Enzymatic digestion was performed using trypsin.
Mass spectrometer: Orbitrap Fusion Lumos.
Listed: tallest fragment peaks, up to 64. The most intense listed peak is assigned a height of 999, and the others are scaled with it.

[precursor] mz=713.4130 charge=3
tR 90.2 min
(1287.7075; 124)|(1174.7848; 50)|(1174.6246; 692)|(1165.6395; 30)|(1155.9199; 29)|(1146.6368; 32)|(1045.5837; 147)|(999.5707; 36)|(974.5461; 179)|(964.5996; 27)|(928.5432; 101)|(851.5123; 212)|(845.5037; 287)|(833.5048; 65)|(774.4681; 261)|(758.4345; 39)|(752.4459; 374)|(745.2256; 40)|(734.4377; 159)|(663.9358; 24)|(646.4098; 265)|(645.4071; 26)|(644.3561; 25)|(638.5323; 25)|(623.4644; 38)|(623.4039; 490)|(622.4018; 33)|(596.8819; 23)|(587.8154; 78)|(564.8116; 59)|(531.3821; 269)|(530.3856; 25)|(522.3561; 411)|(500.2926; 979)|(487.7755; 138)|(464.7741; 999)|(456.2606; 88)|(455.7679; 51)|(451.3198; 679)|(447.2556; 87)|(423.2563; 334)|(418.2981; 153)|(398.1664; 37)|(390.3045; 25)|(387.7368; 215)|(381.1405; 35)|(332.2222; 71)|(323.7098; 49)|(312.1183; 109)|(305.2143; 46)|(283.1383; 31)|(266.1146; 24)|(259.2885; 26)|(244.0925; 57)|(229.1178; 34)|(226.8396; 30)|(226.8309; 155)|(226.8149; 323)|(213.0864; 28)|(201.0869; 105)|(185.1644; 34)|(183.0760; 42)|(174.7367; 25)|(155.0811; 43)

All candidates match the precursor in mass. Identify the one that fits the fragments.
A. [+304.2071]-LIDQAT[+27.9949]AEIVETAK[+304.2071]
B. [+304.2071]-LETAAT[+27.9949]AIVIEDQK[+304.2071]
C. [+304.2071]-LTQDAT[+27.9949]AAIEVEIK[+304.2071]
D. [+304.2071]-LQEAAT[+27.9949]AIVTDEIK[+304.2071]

The answer is A.

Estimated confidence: 90%
Peak identities:
* 183.0760 = int(AT[+27.9949]-H2O)
* 201.0869 = int(AT[+27.9949])
* 229.1178 = int(ID)
* 244.0925 = int(DQ)
* 305.2143 = tag ion
* 390.3045 = a(1)
* 418.2981 = b(1)
* 451.3198 = y(1)
* 522.3561 = y(2)
* 531.3821 = b(2)
* 623.4039 = y(3)
* 646.4098 = b(3)
* 734.4377 = y(4)-H2O
* 752.4459 = y(4)
* 774.4681 = b(4)
* 833.5048 = y(5)-H2O
* 845.5037 = b(5)
* 851.5123 = y(5)
* 964.5996 = y(6)
* 974.5461 = b(6)
* 1045.5837 = b(7)
* 1146.6368 = a(8)
* 1174.6246 = b(8)
* 1287.7075 = b(9)